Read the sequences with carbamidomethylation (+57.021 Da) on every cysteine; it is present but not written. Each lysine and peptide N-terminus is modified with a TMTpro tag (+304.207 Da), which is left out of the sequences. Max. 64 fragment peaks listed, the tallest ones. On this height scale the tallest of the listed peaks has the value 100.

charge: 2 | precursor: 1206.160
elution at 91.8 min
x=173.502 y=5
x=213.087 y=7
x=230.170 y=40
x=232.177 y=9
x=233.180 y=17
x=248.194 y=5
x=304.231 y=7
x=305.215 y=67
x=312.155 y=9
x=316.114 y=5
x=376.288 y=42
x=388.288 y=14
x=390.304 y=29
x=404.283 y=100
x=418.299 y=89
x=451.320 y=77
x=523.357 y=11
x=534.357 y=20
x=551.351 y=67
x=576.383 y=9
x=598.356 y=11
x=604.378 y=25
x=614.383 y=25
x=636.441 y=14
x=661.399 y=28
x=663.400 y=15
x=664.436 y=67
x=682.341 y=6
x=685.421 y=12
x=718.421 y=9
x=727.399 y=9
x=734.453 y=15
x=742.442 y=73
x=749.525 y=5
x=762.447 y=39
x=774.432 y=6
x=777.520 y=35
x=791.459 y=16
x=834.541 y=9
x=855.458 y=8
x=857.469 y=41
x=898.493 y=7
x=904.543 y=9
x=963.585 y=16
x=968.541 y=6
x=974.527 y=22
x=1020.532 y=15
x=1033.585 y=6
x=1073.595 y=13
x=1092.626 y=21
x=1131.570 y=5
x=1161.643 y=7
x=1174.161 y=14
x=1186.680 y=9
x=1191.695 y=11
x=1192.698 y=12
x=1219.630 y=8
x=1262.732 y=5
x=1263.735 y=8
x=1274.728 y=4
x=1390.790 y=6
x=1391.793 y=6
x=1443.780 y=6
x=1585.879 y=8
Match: LWGTPDVIQEIQEM[Oxidation]K, very high
PTMs: oxidation on M14
Elemental formula: C96[13C]14H177N21[15N]4O32S
Calculated monoisotopic mass: 2410.3063 Da
Matched intensity: 44%
Bonds covered: 12 of 14
From protein: Solute carrier family 2, facilitated glucose transporter member 3 (Slc2a3, Q07647)
Assigned peaks: 305.215 is intact tag | 312.155 is PDV internal | 390.304 is a1 | 418.299 is b1 | 451.320 is y1 | 534.357 is y2-CH4SO | 576.383 is a2 | 598.356 is y2 | 604.378 is b2 | 661.399 is b3 | 663.400 is y3-CH4SO | 682.341 is PDVIQE internal | 727.399 is y3 | 734.453 is a4 | 762.447 is b4 | 791.459 is y4-CH4SO | 855.458 is y4 | 904.543 is y5-CH4SO | 968.541 is y5 | 974.527 is b6 | 1033.585 is y6-CH4SO | 1073.595 is b7 | 1161.643 is y7-CH4SO | 1174.161 is p-CH4SO++ | 1186.680 is b8 | 1274.728 is y8-CH4SO | 1443.780 is b10 | 1585.879 is y11-CH4SO

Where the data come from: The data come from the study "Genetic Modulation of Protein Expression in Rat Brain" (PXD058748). This one is from Rattus norvegicus. Conditions of this sample: material: whole brain. The protease used was trypsin. Setup: Orbitrap Fusion, HCD.